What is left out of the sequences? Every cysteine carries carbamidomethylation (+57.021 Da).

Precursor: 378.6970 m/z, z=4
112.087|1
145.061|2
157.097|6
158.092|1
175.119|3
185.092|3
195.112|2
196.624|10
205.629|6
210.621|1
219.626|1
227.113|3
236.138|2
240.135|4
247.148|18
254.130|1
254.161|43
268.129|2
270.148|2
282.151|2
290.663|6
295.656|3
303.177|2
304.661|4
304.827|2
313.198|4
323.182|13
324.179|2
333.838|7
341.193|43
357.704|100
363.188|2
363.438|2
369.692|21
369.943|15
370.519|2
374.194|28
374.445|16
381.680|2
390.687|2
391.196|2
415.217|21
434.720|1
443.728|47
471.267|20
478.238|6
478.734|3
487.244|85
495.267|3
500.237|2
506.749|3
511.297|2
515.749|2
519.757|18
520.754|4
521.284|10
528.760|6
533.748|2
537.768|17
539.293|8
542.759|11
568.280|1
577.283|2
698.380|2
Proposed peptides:
  RPSPTSGDSRPAAGR, probability 99%
Monoisotopic mass: 1510.7601 Da
Matched intensity: 77%
Cleavages seen: 10 of 14
Order not shown by the fragments: R1-P2, S9-R10, P11-A12, A13-G14
Annotated peaks: immonium R-NH3 = 112.087, internal-SG = 145.061, internal-PS-CO = 157.097, y1-NH3 = 158.092, y1 = 175.119, internal-PS = 185.092, b4-H2O^2 = 210.621, b4^2 = 219.626, y5^2 = 236.138, internal-PAA = 240.135, b2 = 254.161, b5^2 = 270.148, y3 = 303.177, b6-H2O^2 = 304.661, a3 = 313.198, b3-H2O = 323.182, b3 = 341.193, y7^2 = 357.704, prec-H2O^4 = 374.194, prec-H2O^4 isotope = 374.445, b8-H2O^2 = 390.687, y12^3 = 391.196, y8^2 = 415.217, y9-H2O^2 = 434.720, y9^2 = 443.728, y5 = 471.267, y10-H2O^2 = 478.238, y10-NH3^2 = 478.734, y10^2 = 487.244, a5 = 511.297, b5-H2O = 521.284, y11-H2O^2 = 528.760, y11^2 = 537.768, b5 = 539.293, y12-H2O^2 = 577.283

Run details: For these spectra the fragmentation method was HCD. These are synthetic peptides, not a digest.